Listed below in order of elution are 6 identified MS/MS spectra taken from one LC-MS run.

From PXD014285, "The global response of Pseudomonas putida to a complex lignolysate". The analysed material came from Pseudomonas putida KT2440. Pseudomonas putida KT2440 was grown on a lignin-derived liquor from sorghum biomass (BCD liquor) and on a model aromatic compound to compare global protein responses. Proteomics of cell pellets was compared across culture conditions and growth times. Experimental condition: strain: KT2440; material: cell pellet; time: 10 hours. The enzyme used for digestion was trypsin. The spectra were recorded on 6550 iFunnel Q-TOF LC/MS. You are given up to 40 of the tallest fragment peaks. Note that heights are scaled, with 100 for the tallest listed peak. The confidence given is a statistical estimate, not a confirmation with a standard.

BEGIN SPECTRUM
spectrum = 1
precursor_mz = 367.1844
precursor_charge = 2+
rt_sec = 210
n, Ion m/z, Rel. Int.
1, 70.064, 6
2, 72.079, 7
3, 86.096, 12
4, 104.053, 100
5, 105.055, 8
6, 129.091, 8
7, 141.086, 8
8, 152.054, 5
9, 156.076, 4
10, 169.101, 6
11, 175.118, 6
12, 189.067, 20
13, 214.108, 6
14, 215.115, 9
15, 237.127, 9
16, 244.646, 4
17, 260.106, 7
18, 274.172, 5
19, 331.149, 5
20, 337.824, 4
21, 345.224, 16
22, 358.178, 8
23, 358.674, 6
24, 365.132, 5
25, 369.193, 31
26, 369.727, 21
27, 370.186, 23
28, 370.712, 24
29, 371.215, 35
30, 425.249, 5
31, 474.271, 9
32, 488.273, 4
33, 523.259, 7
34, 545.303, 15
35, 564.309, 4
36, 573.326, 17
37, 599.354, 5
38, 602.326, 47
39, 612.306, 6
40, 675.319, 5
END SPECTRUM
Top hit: MGAEAVR
Confidence: 0.99
Theoretical neutral mass: 732.3589 Da; Precursor error: -6.3 ppm; Intensity explained: 47%; Measured neutral mass: 732.354 Da; Residues whose order the peaks leave open: A5-V6
Labelled peaks: V immonium (72.079); M immonium (104.053); M immonium isotope (105.055); y1+ (175.118); b2+ (189.067); b3+ (260.106); y3+ (345.224); prec-H2O++ (358.178); prec-NH3++ (358.674); y4+ (474.271); y5+ (545.303); y6+ (602.326)

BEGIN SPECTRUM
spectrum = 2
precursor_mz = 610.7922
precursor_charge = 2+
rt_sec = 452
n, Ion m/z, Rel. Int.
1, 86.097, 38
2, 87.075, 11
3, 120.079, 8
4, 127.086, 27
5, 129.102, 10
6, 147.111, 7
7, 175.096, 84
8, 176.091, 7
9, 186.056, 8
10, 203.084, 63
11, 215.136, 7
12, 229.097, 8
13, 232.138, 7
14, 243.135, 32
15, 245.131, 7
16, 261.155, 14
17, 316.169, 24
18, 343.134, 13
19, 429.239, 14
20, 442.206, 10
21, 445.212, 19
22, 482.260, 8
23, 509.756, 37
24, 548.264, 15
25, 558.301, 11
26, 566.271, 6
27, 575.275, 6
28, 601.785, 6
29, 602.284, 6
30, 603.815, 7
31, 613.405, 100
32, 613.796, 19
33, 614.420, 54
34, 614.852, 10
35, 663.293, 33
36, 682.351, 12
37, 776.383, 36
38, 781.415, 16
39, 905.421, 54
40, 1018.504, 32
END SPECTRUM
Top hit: AMIELDGTENK
Confidence: 0.99
Theoretical neutral mass: 1219.5755 Da; Precursor error: -4.6 ppm; Intensity explained: 52%; Measured neutral mass: 1219.570 Da; Residues whose order the peaks leave open: G7-E9
Labelled peaks: L/I immonium (86.097); y1-H2O+ (129.102); y1+ (147.111); b2+ (203.084); internal IE (243.135); internal MI (245.131); y2+ (261.155); b3+ (316.169); b4+ (445.212); y9++ (509.756); y5+ (548.264); b5+ (558.301); y10-H2O++ (566.271); y10++ (575.275); prec-H2O++ (601.785); prec-NH3++ (602.284); y6+ (663.293); y7+ (776.383); y8+ (905.421); y9+ (1018.504)

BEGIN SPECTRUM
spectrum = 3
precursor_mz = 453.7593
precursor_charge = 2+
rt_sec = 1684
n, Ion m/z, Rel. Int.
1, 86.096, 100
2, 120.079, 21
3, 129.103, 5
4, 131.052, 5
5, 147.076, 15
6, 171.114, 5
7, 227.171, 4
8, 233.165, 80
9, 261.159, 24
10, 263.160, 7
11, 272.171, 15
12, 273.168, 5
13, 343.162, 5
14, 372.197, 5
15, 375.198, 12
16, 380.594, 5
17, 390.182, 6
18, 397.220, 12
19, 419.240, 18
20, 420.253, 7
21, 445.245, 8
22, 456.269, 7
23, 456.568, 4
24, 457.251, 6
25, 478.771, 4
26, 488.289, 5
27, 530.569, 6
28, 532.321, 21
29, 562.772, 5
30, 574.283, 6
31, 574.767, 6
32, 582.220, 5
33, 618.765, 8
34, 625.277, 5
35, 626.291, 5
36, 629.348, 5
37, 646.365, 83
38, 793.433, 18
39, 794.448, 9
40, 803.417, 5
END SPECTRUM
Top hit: IFNLFPR
Confidence: 0.99
Theoretical neutral mass: 905.5123 Da; Precursor error: -9.1 ppm; Intensity explained: 72%; Measured neutral mass: 905.504 Da; Residues whose order the peaks leave open: P6-R7
Labelled peaks: L/I immonium (86.096); F immonium (120.079); a2+ (233.165); b2+ (261.159); y2+ (272.171); b3+ (375.198); y6++ (397.220); y3+ (419.240); prec-NH3++ (445.245); b4+ (488.289); y4+ (532.321); y5+ (646.365); y6+ (793.433)

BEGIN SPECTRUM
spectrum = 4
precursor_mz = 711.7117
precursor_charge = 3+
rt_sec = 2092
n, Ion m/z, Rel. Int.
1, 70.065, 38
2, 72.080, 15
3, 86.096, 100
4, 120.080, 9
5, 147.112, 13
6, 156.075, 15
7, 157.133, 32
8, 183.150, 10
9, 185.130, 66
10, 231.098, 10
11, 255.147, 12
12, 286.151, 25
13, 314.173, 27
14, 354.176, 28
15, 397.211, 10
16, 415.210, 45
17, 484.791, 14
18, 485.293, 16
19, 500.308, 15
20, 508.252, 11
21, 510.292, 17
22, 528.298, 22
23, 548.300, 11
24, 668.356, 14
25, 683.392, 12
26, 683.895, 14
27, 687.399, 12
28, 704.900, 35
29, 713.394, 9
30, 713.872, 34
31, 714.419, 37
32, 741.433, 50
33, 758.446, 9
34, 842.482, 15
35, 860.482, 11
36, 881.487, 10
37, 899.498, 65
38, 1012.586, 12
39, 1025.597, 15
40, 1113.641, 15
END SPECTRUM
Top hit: DGIEPQQPGSVGPLAQIEAVK
Confidence: 0.90
Theoretical neutral mass: 2132.1113 Da; Precursor error: +0.9 ppm; Intensity explained: 35%; Measured neutral mass: 2132.113 Da; Residues whose order the peaks leave open: D1-Q7, P8-V11, P13-L14, Q16-V20
Labelled peaks: P immonium (70.065); V immonium (72.080); L/I immonium (86.096); y1+ (147.112); internal IEA (314.173); internal PQQ (354.176); y9++ (484.791); y9++ isotope (485.293); internal PQQPG (508.252); y14++ (683.392); y14++ isotope (683.895); y6+ (687.399); y7+ (758.446); y10+ (1025.597)

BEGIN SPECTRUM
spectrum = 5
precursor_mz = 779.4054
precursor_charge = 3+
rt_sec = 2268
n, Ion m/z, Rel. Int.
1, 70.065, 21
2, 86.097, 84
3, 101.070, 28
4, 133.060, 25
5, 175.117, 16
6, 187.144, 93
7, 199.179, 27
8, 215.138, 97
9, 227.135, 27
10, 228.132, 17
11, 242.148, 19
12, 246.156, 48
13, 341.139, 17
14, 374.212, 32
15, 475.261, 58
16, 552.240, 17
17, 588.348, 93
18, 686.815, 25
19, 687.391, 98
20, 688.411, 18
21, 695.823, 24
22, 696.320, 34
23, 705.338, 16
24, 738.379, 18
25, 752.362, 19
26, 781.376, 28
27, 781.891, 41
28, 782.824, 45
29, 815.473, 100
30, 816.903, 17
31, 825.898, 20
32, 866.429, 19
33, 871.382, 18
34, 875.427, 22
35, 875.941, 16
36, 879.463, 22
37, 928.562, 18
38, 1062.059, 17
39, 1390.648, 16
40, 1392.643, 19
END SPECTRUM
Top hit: TLIEDGHIPDDTTIQVLTQAR
Confidence: 0.90
Theoretical neutral mass: 2335.2020 Da; Precursor error: -3.2 ppm; Intensity explained: 63%; Measured neutral mass: 2335.194 Da; Residues whose order the peaks leave open: T1-L2, I3-I8, P9-T13, Q15-V16
Labelled peaks: P immonium (70.065); L/I immonium (86.097); Q immonium (101.070); y1+ (175.117); a2+ (187.144); b2+ (215.138); internal QV (228.132); internal IQ (242.148); y2+ (246.156); y3+ (374.212); y4+ (475.261); y5+ (588.348); b13-H2O++ (695.823); b13-H2O++ isotope (696.320); b14-H2O++ (752.362); y7+ (815.473); b15-NH3++ (816.903); b16-NH3++ (866.429); b8+ (879.463); y8+ (928.562); b13-H2O+ (1390.648)

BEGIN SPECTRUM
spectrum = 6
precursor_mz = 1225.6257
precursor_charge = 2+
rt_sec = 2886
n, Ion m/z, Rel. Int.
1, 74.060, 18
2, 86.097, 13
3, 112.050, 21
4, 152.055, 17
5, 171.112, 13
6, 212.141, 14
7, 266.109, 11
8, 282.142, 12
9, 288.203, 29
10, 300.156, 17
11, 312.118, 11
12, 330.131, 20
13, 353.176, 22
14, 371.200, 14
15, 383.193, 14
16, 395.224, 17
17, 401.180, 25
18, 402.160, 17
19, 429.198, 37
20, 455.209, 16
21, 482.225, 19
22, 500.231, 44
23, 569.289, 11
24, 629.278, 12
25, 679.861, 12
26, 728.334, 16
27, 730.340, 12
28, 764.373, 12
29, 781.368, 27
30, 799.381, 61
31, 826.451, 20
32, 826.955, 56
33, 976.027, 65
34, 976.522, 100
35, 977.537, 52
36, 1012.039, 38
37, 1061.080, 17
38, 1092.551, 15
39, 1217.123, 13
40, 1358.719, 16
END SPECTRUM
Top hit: EEAVAPTTPPVPSAEETLLTEIR
Confidence: 0.90
Theoretical neutral mass: 2449.2588 Da; Precursor error: -9.0 ppm; Intensity explained: 58%; Measured neutral mass: 2449.237 Da; Residues whose order the peaks leave open: E1-A3, P6-T8, P9-V11, P12-E21, I22-R23
Labelled peaks: T immonium (74.060); L/I immonium (86.097); internal AV (171.112); y2+ (288.203); internal EAV (300.156); b3-H2O+ (312.118); b3+ (330.131); b4+ (429.198); b5-H2O+ (482.225); b5+ (500.231); y12++ (679.861); b8-H2O+ (781.368); b8+ (799.381); y15++ (826.451); y18++ (976.027); y18++ isotope (976.522); y20++ (1061.080); b11+ (1092.551); prec-NH3++ (1217.123); y12+ (1358.719)